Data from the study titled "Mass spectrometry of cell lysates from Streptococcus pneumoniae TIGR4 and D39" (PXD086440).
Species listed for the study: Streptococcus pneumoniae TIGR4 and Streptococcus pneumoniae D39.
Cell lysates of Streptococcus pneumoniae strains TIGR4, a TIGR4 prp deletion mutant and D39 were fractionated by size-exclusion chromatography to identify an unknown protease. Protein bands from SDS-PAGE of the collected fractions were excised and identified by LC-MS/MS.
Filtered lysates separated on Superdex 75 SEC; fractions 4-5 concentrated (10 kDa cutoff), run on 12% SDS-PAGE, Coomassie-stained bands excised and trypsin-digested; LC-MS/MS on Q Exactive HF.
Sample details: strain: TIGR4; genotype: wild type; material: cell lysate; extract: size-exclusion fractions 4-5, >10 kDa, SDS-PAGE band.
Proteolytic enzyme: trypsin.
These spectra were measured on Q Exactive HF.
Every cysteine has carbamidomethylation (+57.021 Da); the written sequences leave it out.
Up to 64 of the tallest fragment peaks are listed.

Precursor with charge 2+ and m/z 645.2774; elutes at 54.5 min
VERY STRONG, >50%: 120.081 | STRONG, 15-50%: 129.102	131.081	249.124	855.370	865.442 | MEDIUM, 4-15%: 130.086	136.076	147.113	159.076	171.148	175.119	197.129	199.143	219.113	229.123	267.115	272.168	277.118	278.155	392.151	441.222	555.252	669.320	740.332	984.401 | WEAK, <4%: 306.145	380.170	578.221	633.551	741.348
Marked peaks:
Imm-F	120.081
y1-H2O+	129.102
y1-NH3+	130.086
a2+	131.081
Imm-Y	136.076
y1+	147.113
b2+	159.076
AF internal	219.113
FE-CO internal	249.124
FE internal	277.118
y2+	278.155
b3+	306.145
y3+	441.222
y4+	555.252
y6+	740.332
y7+	855.370
y8+	984.401
Peptide matches:
  SAFEDANNYMK - secure
Calculated monoisotopic mass: 1288.5394 Da; Precursor mass error: +0.7 ppm; Matched intensity: 72%; Bonds covered: 8 of 10; Taxon: Streptococcus pneumoniae; Residues the ladder does not order: S1-A2, A6-N7